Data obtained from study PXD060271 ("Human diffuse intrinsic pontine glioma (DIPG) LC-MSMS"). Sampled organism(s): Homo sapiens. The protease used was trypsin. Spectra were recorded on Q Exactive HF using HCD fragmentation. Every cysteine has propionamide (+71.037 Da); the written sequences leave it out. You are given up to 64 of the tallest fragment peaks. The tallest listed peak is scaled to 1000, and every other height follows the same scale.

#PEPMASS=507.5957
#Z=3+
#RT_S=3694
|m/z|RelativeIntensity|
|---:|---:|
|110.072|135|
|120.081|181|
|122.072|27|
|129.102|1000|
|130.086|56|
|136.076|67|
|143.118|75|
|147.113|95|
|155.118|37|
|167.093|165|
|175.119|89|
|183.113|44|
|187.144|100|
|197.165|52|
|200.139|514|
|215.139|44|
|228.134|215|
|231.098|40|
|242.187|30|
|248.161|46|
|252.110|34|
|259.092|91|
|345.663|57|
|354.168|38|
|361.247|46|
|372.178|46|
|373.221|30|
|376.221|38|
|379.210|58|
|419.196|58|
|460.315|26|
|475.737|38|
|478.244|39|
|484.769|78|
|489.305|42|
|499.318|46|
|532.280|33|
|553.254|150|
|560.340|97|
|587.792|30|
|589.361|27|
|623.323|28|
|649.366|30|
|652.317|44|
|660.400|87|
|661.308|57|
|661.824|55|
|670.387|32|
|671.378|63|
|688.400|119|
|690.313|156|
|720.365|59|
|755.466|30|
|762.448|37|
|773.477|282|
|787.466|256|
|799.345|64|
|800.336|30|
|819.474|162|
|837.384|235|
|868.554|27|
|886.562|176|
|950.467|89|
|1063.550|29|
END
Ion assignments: 200.139 b2 | 837.384 y6 | 120.081 F immonium | 690.313 y5 | 553.254 y4 | 110.072 H immonium | 175.119 y1 | 950.467 y7 | 484.769 b8²⁺ | 419.196 y6²⁺ | 379.210 y3 | 345.663 y5²⁺ | 372.178 int EEL | 183.113 b2-NH3 | 652.317 y10-H2O²⁺ | 475.737 y7²⁺ | 354.168 int EEL-H2O | 532.280 y8²⁺ | 587.792 y9-H2O²⁺ | 1063.550 y8
Proposed peptide: AKEELIFHCGFR, 99%
PTMs: only the fixed ones | Elemental formula: C69H105N19O18S | Calculated monoisotopic mass: 1519.7606 Da | Mass error: +3.1 ppm | Matched intensity: 34% | Backbone bonds with an ion: 8 of 11 | Protein's organism: Homo sapiens